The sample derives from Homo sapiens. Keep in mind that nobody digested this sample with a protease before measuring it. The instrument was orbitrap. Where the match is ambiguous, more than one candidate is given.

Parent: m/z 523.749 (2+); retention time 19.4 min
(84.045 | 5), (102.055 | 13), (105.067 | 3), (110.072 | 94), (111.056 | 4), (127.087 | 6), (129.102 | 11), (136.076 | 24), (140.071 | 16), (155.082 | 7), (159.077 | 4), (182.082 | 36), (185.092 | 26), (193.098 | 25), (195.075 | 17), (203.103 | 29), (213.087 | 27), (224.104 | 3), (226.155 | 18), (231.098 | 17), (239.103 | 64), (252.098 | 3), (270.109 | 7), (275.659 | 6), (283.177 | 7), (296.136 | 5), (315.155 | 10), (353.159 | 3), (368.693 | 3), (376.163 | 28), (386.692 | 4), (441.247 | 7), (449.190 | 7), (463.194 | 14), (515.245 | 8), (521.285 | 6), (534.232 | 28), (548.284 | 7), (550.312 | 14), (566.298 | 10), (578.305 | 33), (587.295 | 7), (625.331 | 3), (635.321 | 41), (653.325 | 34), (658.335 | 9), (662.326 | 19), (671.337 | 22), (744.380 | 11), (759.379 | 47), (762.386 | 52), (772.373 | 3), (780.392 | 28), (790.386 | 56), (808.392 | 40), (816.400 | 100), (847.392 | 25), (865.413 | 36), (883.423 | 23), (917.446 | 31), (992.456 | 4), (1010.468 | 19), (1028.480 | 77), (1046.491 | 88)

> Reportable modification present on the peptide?
No, none.

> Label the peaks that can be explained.
Imm-E-18 84.045, a1 102.055, Imm-H 110.072, internal GP-28 127.087, Imm-Y 136.076, internal GP 155.082, internal TG 159.077, y1 182.082, a2 203.103, b2-18 213.087, internal PK 226.155, b2 231.098, y2 239.103, b3-18 270.109, internal GPK 283.177, internal ASH 296.136, internal ASHG 353.159, y3 376.163, y4 463.194, internal PKASH 521.285, y5 534.232, b6-18 566.298, internal PKASHG 578.305, b7-18 653.325, y6 662.326, b7 671.337, y7 759.379, b8-18 790.386, b8 808.392, y8 816.400, b9 865.413, y9 917.446, precursor 1046.491

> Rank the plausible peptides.
#1 ETGPKASHGY | near certain

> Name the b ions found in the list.
b2, b7, b8 and b9.

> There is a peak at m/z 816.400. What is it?
mz=816.400; ion=y8; description=the last 8 residues (GPKASHGY), charge 1+

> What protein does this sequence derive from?
Src substrate cortactin (CTTN, Q14247), residues 75 to 84.

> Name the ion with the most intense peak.
Ion: y8. m/z: 816.400. Corresponds to the last 8 residues (GPKASHGY), charge 1+.